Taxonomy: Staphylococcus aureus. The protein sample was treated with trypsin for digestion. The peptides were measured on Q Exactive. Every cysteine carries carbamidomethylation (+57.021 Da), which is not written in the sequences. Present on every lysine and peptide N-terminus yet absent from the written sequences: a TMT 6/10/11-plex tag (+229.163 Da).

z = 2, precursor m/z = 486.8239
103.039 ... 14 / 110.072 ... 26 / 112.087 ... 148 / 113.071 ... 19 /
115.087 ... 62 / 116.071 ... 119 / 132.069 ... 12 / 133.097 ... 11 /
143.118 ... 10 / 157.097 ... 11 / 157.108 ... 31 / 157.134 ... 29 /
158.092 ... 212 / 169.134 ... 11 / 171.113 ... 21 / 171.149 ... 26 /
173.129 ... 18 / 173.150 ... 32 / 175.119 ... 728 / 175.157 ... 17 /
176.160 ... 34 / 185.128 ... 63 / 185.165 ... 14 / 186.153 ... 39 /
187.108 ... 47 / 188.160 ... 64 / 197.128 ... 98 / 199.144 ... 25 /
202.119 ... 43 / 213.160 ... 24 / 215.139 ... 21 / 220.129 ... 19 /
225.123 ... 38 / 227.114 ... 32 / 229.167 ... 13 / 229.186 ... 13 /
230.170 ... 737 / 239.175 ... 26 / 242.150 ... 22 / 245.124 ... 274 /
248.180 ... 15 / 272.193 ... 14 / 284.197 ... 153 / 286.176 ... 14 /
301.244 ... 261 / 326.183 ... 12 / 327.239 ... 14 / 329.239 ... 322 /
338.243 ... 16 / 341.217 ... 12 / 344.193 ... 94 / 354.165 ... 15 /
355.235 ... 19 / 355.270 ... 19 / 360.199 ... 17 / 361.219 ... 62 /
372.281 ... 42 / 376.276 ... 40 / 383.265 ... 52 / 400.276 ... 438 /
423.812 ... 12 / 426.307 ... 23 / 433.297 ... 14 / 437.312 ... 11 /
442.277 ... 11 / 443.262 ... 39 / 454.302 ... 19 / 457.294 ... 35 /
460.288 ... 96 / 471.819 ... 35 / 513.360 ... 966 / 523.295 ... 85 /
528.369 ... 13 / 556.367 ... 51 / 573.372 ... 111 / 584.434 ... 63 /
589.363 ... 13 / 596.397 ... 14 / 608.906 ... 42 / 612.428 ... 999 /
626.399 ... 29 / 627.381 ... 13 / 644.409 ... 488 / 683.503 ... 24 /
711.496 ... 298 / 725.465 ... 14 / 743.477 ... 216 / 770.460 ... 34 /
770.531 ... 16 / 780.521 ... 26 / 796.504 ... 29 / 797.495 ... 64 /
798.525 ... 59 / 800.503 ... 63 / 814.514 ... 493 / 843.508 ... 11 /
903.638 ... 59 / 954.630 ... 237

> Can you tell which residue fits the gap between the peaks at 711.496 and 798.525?
Subtraction gives 87.029, which matches the residue mass of serine (S) (87.032).

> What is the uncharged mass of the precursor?
971.633 Da, i.e. (m/z − 1.00728) × 2.

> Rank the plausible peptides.
VAIVVSR (very strong)

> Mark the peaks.
175.12 → y1
361.22 → y3
460.29 → y4
573.37 → y5
644.41 → y6
329.24 → b1
400.28 → b2
513.36 → b3
612.43 → b4
711.50 → b5
798.53 → b6
157.11 → y1-H2O
158.09 → y1-NH3
245.12 → y2-NH3
344.19 → y3-NH3
442.28 → y4-H2O
443.26 → y4-NH3
626.40 → y6-H2O
627.38 → y6-NH3
780.52 → b6-H2O
301.24 → a1
372.28 → a2
584.43 → a4
683.50 → a5
770.53 → a6
157.13 → internal-AI-CO
171.15 → internal-VV-CO
185.13 → internal-AI
185.17 → internal-IV-CO
187.11 → internal-VS
199.14 → internal-VV
213.16 → internal-IV
284.20 → internal-AIV
286.18 → internal-VVS
383.27 → internal-AIVV
112.09 → Imm-R-NH3
230.17 → intact tag

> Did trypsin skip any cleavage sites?
It has none.

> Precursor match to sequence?
Since the calculated m/z is 486.8238, the error works out to +0.2 ppm.